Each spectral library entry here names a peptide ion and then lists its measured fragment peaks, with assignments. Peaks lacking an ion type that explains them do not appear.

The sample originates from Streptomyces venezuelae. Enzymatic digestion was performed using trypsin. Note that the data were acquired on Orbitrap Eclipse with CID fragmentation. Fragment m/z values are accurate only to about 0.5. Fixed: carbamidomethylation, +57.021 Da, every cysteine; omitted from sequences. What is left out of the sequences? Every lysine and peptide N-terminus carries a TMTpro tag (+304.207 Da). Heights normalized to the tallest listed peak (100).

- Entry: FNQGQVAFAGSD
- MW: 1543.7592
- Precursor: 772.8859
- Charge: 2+
260.11   5 = y3-H2O
331.16   14 = y4-H2O
349.19   25 = y4
452.37   12 = b1
478.24   6 = y5-H2O
496.25   39 = y5
566.39   4 = b2
567.28   28 = y6
648.39   5 = y7-H2O
666.38   17 = y7
694.47   6 = b3
763.91   58 = prec-H2O++
879.61   23 = b5
978.63   54 = b6
1049.70   72 = b7
1050.57   2 = b7 iso1
1093.59   12 = y11
1196.77   100 = b8
1197.93   4 = b8 iso1
1267.81   20 = b9
Certainty: 99%